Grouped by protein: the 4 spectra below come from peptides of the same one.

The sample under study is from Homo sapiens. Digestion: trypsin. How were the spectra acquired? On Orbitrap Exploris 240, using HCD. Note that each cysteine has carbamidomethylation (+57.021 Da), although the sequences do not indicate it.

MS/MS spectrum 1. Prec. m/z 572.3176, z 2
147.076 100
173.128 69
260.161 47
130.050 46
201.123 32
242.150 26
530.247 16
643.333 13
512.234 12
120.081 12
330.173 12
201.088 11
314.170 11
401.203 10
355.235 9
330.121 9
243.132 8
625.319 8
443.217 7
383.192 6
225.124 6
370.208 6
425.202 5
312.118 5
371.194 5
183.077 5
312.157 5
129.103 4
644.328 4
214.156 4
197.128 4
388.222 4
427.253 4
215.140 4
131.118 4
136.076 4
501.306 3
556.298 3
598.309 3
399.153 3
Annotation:
147.08 → y1
260.16 → y2
388.22 → y3
501.31 → y4
201.12 → b2
401.20 → b4
530.25 → b5
643.33 → b6
130.05 → y1-NH3
242.15 → y2-H2O
243.13 → y2-NH3
370.21 → y3-H2O
371.19 → y3-NH3
312.16 → b3-H2O
383.19 → b4-H2O
512.23 → b5-H2O
625.32 → b6-H2O
173.13 → a2
183.08 → internal EA-H2O
201.09 → internal EA
314.17 → internal LEA
355.24 → internal ILQ
427.25 → internal AEIL
443.22 → internal LEAE
Peptide call: SLEAEILQLQ (99%)

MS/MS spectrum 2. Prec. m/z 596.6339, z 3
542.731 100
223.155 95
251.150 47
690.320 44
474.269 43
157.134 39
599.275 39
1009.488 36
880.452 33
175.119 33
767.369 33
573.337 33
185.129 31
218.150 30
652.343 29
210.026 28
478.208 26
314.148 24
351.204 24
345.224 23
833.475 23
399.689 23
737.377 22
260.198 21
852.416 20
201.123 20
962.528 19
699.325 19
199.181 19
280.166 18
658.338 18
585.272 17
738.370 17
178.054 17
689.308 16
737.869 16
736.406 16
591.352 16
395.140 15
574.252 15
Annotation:
260.20 → y2
591.35 → y5
833.48 → y7
962.53 → y8
251.15 → b2
689.31 → b6
478.21 → b8^2
542.73 → b9^2
599.28 → b10^2
699.33 → b12^2
573.34 → y5-H2O
658.34 → y11-H2O^2
690.32 → b12-H2O^2
223.16 → a2
201.12 → internal LS
Peptide call: HIM[Oxidation]GFSHEEILSMLK (99%)

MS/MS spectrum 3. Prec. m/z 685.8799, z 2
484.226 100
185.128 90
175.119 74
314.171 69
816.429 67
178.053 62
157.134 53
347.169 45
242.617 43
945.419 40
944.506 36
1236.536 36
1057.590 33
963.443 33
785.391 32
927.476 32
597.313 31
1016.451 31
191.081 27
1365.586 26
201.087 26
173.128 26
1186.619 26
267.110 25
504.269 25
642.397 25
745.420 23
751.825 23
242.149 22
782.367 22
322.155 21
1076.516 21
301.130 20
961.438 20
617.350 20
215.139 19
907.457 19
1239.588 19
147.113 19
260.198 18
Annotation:
147.11 → y1
260.20 → y2
504.27 → y4
617.35 → y5
944.51 → y8
1057.59 → y9
185.13 → b2
314.17 → b3
927.48 → y8-NH3
157.13 → a2
Peptide call: IAELQAQIDELK (99%)

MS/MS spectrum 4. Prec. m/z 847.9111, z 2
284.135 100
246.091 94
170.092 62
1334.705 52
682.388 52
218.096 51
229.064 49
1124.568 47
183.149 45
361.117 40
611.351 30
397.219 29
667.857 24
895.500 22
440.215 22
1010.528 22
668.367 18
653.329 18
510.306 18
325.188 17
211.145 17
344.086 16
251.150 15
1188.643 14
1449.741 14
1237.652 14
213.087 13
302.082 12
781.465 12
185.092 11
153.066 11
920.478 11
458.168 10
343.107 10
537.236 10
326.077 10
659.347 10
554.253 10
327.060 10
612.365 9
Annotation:
284.14 → y2
397.22 → y3
510.31 → y4
611.35 → y5
682.39 → y6
895.50 → y8
1010.53 → y9
1124.57 → y10
1237.65 → y11
1334.71 → y12
667.86 → y12^2
1449.74 → y13
246.09 → b2
361.12 → b3
458.17 → b4
659.35 → y12-NH3^2
229.06 → b2-NH3
343.11 → b3-H2O
218.10 → a2
183.15 → internal PL-CO
185.09 → internal DP-CO
211.15 → internal PL
213.09 → internal DP
251.15 → internal LH
325.19 → internal PLN
440.22 → internal DPLN
554.25 → internal PLNDN
653.33 → internal PLNDNV
Peptide call: NMDPLNDNVATLLHQ (99%)

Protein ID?
Myosin-10 (MYH10, P35580).